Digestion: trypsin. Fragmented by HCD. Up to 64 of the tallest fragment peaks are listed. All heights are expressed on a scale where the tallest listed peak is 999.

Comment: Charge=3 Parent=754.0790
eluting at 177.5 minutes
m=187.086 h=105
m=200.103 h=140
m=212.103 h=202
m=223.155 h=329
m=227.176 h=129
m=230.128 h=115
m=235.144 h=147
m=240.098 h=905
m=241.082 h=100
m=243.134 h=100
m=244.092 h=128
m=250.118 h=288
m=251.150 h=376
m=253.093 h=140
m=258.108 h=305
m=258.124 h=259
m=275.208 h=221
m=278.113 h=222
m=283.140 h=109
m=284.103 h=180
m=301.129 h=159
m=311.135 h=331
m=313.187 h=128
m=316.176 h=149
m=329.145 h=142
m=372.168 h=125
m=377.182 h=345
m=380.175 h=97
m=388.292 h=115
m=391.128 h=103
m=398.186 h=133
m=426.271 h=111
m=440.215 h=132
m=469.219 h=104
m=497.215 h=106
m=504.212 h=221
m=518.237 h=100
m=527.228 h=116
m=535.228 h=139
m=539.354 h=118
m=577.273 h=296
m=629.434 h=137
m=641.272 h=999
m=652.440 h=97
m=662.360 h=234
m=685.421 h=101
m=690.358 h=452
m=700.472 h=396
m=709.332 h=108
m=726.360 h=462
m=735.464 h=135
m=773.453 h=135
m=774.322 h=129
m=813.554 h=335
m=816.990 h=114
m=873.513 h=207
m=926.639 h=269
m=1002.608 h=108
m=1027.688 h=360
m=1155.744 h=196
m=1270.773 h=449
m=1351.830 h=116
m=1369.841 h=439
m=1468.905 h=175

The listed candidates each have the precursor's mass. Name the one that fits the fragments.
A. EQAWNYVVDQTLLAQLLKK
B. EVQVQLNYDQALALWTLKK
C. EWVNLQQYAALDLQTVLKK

Answer: A (EQAWNYVVDQTLLAQLLKK). Ion types: b and y; matched: 15 for A, 2 for B and 2 for C.

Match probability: 0.99
Assigned peaks:
275.208 y2
388.292 y3
629.434 y5
700.472 y6
813.554 y7
926.639 y8
1027.688 y9
1155.744 y10
1270.773 y11
1369.841 y12
685.421 y12++
1468.905 y13
873.513 y15++
258.108 b2
329.145 b3
1351.830 y12-H2O
240.098 b2-H2O
241.082 b2-NH3
311.135 b3-H2O
497.215 b4-H2O
774.322 b6-H2O
313.187 internal LAQ
372.168 internal AWN
377.182 internal NYV
426.271 internal LLAQ
535.228 internal AWNY